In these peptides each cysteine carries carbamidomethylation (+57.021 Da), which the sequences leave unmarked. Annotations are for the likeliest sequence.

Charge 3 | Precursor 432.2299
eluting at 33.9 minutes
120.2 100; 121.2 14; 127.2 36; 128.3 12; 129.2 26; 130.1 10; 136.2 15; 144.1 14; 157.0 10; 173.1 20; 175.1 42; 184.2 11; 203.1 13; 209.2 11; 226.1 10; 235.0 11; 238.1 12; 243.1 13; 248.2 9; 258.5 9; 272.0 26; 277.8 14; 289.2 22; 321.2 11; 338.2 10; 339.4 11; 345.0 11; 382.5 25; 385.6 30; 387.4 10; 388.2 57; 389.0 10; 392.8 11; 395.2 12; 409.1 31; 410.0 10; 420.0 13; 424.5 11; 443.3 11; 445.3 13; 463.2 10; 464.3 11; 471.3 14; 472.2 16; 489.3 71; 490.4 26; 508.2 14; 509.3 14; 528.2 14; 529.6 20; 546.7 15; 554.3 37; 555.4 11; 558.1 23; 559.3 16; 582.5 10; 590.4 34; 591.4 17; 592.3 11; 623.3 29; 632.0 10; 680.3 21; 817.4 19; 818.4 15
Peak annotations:
175.1 → y1 +R
289.2 → y2 +N
388.2 → y3 +V
489.3 → y4 +T
590.4 → y5 +T
243.1 → b2 +NK
443.3 → b4 +LS
471.3 → y4-H2O
226.1 → b2-NH3
338.2 → b3-H2O
120.2 → F immonium
389.0 → y3 isotope
490.4 → y4 isotope
591.4 → y5 isotope
Peptide call: NKLSDFTTVNR
Confidence: 99%
Intensity explained: 36%
Bonds covered: 7 of 10
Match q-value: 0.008
Protein: DNA gyrase subunit A (gyrA, A0A1P8QMZ6)
Location: 664-674
Species: Methylorubrum extorquens
Measured neutral mass: 1293.668 Da

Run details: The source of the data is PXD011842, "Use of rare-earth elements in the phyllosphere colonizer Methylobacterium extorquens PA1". The sample originates from Methylorubrum extorquens PA1. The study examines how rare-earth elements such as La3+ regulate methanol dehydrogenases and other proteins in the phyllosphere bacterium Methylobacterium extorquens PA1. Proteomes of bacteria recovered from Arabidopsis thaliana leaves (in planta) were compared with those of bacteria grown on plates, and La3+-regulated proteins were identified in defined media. The protease here was trypsin. Note that the data were acquired on Orbitrap Fusion with HCD fragmentation. Fragments were measured at unit resolution, so match them within 0.5 m/z.